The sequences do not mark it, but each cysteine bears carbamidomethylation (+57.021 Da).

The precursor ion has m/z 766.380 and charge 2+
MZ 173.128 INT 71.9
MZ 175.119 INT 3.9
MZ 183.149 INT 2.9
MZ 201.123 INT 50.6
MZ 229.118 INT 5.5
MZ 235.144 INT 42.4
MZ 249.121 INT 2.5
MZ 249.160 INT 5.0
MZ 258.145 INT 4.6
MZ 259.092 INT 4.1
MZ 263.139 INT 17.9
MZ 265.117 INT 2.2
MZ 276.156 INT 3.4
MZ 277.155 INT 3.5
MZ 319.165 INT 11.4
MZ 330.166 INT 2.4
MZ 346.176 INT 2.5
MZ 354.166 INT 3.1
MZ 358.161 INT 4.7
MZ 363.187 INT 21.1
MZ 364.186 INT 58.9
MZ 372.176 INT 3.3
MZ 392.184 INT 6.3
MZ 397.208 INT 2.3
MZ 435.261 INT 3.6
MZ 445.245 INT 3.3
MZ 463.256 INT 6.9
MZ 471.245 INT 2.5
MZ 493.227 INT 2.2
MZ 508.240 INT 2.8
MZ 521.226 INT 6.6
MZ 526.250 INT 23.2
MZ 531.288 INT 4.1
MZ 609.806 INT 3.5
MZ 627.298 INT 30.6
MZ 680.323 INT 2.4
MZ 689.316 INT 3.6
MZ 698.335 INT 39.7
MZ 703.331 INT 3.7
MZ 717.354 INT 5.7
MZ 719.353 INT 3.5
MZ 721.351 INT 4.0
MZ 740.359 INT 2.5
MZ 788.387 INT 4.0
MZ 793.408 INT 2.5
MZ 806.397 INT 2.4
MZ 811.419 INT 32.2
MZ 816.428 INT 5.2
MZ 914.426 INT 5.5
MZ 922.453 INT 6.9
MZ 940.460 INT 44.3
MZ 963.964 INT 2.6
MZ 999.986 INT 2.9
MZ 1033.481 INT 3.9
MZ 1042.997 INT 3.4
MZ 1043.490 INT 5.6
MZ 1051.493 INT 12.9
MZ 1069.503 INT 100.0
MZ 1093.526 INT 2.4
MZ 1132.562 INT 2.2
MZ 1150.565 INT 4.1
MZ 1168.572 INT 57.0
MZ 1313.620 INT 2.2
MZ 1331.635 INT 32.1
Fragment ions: 173.128 a2, 201.123 b2, 229.118 int VE, 235.144 int YV-CO, 249.160 int LY-CO, 258.145 y2-H2O, 259.092 int EE, 263.139 int YV, 265.117 int TY, 276.156 y2, 277.155 int LY, 346.176 b3-H2O, 354.166 int EEL-H2O, 358.161 int VEE, 363.187 y3, 364.186 b3, 372.176 int EEL, 392.184 int YVE, 397.208 y7-H2O 2+, 435.261 a4, 445.245 b4-H2O, 463.256 b4, 471.245 int VEEL, 508.240 y4-H2O, 521.226 int YVEE, 526.250 y4, 627.298 y5, 680.323 y6-H2O, 698.335 y6, 703.331 b6-H2O, 793.408 y7-H2O, 811.419 y7, 922.453 y8-H2O, 940.460 y8, 1051.493 y9-H2O, 1069.503 y9, 1150.565 y10-H2O, 1168.572 y10, 1313.620 y11-H2O, 1331.635 y11
Proposed peptide: SLYVEELATYSEK
Conf.: very strong, 99%
PTMs: none
Molecular formula: C69H106N14O25
Calculated mass: 1530.7454 Da
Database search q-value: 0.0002
Source protein: Argininosuccinate synthase (argG, O67213)
Precursor neutral mass: 1530.745 Da
Specificity: one end was not made by the enzyme
Order taken from the database: S1-L2, E12-K13

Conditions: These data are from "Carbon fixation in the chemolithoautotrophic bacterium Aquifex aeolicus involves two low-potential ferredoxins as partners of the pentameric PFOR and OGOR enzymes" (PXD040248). Sample organism: Aquifex aeolicus. The sample: strain: VF5; material: cells; medium: SME mineral medium with thiosulfate under H2/CO2; time: late exponential phase; extract: total protein extract (5% SDS), S-Trap digestion. Enzyme used for proteolysis: trypsin. Instrument used: Q Exactive. Fragmentation used: HCD.